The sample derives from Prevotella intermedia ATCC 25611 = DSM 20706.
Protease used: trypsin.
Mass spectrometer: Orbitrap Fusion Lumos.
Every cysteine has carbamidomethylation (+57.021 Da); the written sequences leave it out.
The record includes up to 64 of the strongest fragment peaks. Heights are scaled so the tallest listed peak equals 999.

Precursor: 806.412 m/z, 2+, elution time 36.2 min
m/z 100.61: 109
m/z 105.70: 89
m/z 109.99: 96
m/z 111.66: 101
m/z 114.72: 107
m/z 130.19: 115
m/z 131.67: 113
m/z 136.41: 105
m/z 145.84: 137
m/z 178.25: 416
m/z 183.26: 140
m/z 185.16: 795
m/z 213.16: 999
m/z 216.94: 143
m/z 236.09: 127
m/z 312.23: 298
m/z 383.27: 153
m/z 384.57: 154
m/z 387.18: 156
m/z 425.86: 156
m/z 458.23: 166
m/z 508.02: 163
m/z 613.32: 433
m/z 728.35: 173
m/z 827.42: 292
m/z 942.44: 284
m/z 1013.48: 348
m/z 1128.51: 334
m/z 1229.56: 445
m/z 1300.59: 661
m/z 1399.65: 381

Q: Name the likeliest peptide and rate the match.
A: VIVATDADVDGMHIR 0.99

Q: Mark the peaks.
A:
- 185.16: a2
- 213.16: b2
- 312.23: b3
- 383.27: b4
- 613.32: y5
- 728.35: y6
- 827.42: y7
- 942.44: y8
- 1013.48: y9
- 1128.51: y10
- 1229.56: y11
- 1300.59: y12
- 1399.65: y13

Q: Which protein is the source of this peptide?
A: DNA topoisomerase (ATP-hydrolyzing) (CTI16_00075, A0AAJ3RI08), residues 480 to 494; it is shared, with other genes numbering 7.

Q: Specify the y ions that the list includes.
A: y5, y6, y7, y8, y9, y10, y11, y12 and y13.